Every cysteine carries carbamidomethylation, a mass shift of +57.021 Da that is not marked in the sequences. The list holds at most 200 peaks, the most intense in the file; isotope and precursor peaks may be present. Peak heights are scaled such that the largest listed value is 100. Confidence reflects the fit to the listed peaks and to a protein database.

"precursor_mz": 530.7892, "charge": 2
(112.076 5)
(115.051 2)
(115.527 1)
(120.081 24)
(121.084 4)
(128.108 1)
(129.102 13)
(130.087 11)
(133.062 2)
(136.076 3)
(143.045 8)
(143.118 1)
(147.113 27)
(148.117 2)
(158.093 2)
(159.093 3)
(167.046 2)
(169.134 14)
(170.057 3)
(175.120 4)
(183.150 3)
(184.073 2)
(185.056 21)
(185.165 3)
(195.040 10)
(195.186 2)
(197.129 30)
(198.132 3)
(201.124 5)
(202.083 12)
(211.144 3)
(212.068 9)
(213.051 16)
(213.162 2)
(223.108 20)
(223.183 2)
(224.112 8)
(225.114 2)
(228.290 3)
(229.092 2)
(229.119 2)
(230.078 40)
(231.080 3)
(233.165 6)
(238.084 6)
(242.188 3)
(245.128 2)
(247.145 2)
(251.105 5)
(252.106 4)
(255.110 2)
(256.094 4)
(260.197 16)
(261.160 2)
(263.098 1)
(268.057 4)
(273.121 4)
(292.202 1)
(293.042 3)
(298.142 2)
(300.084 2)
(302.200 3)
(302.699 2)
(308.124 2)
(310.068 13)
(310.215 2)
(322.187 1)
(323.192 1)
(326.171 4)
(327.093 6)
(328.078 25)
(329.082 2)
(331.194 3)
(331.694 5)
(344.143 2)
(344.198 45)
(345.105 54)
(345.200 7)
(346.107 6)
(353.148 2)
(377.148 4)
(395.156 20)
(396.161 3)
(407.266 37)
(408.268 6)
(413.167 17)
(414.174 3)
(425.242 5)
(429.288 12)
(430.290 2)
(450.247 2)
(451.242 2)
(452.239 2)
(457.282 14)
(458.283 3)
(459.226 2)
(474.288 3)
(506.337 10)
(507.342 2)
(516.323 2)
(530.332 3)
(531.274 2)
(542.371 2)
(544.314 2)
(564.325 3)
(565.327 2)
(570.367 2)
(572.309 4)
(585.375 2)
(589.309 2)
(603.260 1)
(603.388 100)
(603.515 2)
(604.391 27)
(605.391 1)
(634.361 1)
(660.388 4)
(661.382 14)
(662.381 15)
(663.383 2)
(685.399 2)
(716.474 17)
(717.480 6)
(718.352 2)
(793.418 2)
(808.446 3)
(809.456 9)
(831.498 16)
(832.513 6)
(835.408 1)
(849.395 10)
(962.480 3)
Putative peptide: DNDLPVFLK
Probability: 99%
Modifications: none
Monoisotopic mass: 1059.5601 Da
Precursor error: +3.6 ppm
Explained intensity: 65%
Bonds covered: 7 of 8
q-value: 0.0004
Measured neutral mass: 1059.564 Da
Fragment matches:
120.081 → imm. F
121.084 → imm. F M+1
129.102 → y1-18
130.087 → y1-17
147.113 → y1
148.117 → y1 M+1
169.134 → int. PV-28
183.150 → int. LP-28
197.129 → int. PV
198.132 → int. PV M+1
201.124 → int. DL-28
202.083 → a2
211.144 → int. LP
212.068 → b2-18
213.051 → b2-17
229.119 → int. DL
230.078 → b2
231.080 → b2 M+1
233.165 → int. FL-28
242.188 → y2-18
247.145 → int. VF
260.197 → y2
261.160 → int. FL
302.200 → y5(2+)
302.699 → y5(2+) M+1
310.215 → int. LPV
326.171 → int. DLP
327.093 → b3-18
328.078 → b3-17
329.082 → b3-17 M+1
344.198 → int. PVF
345.105 → b3
345.200 → int. PVF M+1
346.107 → b3 M+1
407.266 → y3
408.268 → y3 M+1
425.242 → int. DLPV
457.282 → int. LPVF
458.283 → int. LPVF M+1
506.337 → y4
507.342 → y4 M+1
603.388 → y5
604.391 → y5 M+1
605.391 → y5 M+2
716.474 → y6
717.480 → y6 M+1
831.498 → y7

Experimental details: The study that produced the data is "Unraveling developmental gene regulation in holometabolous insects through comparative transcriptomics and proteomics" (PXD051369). Origin (species): Bombyx mori. Conditions of this sample: material: whole animal; time: pupa, day 3 post-pupation; stage: pupa. Peptides were produced with trypsin as the protease. The spectra come from Orbitrap Exploris 480, and fragmentation was by HCD.